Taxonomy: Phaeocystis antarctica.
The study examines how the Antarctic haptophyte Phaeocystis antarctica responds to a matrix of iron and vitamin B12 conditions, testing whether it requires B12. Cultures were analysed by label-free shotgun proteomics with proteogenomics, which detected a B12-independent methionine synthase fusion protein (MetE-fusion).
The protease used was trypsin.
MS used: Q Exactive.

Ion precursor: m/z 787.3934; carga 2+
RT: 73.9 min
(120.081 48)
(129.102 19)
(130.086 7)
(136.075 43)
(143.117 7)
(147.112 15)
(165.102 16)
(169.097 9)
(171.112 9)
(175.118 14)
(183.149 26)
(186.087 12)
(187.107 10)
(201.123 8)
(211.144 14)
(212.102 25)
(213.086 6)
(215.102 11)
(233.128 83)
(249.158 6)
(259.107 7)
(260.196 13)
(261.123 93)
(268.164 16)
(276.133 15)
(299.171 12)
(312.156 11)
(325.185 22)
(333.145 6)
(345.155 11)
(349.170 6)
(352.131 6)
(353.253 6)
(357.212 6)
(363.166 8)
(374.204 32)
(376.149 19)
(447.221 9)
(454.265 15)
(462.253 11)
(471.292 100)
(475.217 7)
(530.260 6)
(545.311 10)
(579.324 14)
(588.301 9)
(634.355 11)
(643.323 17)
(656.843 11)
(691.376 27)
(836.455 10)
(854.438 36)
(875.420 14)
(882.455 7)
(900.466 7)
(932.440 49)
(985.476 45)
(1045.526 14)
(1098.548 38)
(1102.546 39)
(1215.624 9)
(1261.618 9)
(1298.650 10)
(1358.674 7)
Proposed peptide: FQSISEAYSVLSDK (99%)
Modifications: none | Molecular formula: C70H108N16O25 | Mass error: +3.2 ppm | Explained intensity: 17% | Cleavages seen: 6 of 13 | Protein match: Uncharacterized protein (PANT1444_LOCUS21585, A0A7S0NGF3) | Position in protein: 92-105 | Taxon: Phaeocystis antarctica | Order not shown by the fragments: F1-Q2, I4-E6, A7-V10, S12-D13
Fragment assignments:
(120.081 48) Imm-F
(129.102 19) y1-H2O+
(130.086 7) y1-NH3+
(136.075 43) Imm-Y
(143.117 7) ?
(147.112 15) y1+
(165.102 16) ?
(169.097 9) ?
(171.112 9) ?
(175.118 14) ?
(183.149 26) ?
(186.087 12) ?
(187.107 10) ?
(201.123 8) ?
(211.144 14) ?
(212.102 25) ?
(213.086 6) ?
(215.102 11) ?
(233.128 83) ?
(249.158 6) ?
(259.107 7) b2-NH3+
(260.196 13) ?
(261.123 93) ?
(268.164 16) ?
(276.133 15) b2+
(299.171 12) ?
(312.156 11) ?
(325.185 22) ?
(333.145 6) ?
(345.155 11) b3-H2O+
(349.170 6) y3+
(352.131 6) ?
(353.253 6) ?
(357.212 6) ?
(363.166 8) b3+
(374.204 32) ?
(376.149 19) ?
(447.221 9) ?
(454.265 15) ?
(462.253 11) y4+
(471.292 100) ?
(475.217 7) ?
(530.260 6) ?
(545.311 10) ?
(579.324 14) ?
(588.301 9) ?
(634.355 11) ?
(643.323 17) ?
(656.843 11) ?
(691.376 27) ?
(836.455 10) ?
(854.438 36) ?
(875.420 14) ?
(882.455 7) y8+
(900.466 7) ?
(932.440 49) ?
(985.476 45) ?
(1045.526 14) ?
(1098.548 38) ?
(1102.546 39) ?
(1215.624 9) ?
(1261.618 9) ?
(1298.650 10) y12+
(1358.674 7) ?
Further peaks fit a co-eluting peptide: FDPLGLGGSADLQER, charge 2, m/z 787.89; its peaks: y1+ 175.118, b5+ 530.260, y8+ 875.420, y9+ 932.440, y10+ 1045.526, y11+ 1102.546, y12+ 1215.624